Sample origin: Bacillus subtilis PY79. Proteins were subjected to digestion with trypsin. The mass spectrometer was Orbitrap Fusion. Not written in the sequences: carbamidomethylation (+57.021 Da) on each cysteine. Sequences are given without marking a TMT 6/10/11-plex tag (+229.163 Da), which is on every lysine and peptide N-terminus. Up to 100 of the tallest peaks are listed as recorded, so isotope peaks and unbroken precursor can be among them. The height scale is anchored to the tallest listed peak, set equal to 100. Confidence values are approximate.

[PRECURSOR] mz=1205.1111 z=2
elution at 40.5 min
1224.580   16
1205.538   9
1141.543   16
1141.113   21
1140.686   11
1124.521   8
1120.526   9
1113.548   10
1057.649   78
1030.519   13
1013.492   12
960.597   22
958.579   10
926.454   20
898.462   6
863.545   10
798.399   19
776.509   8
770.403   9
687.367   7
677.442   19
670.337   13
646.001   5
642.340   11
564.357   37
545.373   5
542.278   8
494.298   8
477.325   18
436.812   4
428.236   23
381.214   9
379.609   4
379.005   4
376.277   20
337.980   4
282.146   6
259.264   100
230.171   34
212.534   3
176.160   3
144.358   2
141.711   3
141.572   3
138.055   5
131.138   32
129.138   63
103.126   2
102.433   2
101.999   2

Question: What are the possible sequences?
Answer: M(+15.99)DNQQQSQM(+15.99)PPSVISTK, 99%

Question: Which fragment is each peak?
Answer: y1 (376.277), y2 (477.325), y3 (564.357), y4 (677.442), y5 (776.509), y6 (863.545), y7 (960.597), y8 (1057.649), y9-CH4SO (1140.686), b2-CH4SO (428.236), b3-CH4SO (542.278), b4-CH4SO (670.337), b5-CH4SO (798.399), b6-CH4SO (926.454), b7-CH4SO (1013.492), b8-CH4SO (1141.543), int PPS (282.146), int PPSV (381.214), int PPSVI (494.298), cleaved tag (230.171), reporter ion (129.138), reporter ion (131.138)

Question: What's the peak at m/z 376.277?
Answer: The signal at m/z 376.277 corresponds to y1, namely the last residue (K), charge 1+.

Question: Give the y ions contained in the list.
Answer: y1, y2, y3, y4, y5, y6, y7 and y8.

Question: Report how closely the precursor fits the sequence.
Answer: The m/z calculates to 1205.1113, so the error is -0.2 ppm.

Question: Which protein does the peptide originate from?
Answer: Uncharacterized protein YuzM (yuzM, C0H3R1), residues 1 to 17.